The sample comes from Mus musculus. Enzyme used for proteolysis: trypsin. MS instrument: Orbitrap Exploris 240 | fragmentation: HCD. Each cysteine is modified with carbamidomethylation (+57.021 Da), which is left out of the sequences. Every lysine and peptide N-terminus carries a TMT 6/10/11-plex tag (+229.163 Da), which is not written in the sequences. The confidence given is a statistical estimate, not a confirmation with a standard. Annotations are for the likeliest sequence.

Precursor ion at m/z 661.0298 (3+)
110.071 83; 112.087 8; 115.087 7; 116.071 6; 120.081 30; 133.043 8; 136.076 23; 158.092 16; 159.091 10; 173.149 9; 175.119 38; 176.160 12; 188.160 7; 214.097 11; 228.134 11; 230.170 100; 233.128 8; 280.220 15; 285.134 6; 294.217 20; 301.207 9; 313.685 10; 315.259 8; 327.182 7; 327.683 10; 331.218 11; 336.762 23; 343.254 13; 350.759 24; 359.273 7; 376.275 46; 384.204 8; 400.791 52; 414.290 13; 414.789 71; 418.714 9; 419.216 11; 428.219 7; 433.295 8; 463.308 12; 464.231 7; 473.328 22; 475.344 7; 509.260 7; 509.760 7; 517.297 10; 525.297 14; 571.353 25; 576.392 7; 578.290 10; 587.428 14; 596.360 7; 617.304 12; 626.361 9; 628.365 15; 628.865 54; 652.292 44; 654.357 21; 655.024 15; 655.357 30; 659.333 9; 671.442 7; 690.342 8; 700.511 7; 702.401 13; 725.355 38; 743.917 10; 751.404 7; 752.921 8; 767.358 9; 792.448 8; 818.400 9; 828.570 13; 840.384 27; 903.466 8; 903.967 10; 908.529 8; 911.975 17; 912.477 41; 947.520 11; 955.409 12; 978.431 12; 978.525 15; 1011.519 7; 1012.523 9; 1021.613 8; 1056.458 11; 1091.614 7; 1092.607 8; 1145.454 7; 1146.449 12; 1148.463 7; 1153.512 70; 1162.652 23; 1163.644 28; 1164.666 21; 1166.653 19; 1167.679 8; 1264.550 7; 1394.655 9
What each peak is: {"112.087": "immonium R-NH3", "120.081": "immonium F", "158.092": "y1-NH3", "175.119": "y1", "230.170": "cleaved tag", "294.217": "b1++", "350.759": "b2++", "414.789": "b3++", "571.353": "b6++", "578.290": "y5", "587.428": "b1", "628.865": "b7++", "655.024": "p-H2O+++", "655.357": "p-NH3+++", "700.511": "b2", "702.401": "b8++", "725.355": "y6", "743.917": "b9-H2O++", "752.921": "b9++", "828.570": "b3", "840.384": "y7", "955.409": "y8", "1056.458": "y9", "1153.512": "y10", "1264.550": "y11-NH3", "1394.655": "y12"}
First choice: KLQPTDDFTQSSR
Estimated confidence: 0.99
Competing matches: none
Elemental formula: C80[13C]8H143N21[15N]2O28
Calculated monoisotopic mass: 1980.0682 Da
Precursor mass error: -0.3 ppm
Explained intensity: 40%
From protein: Phenazine biosynthesis-like domain-containing protein 2 (Pbld2, Q9CXN7)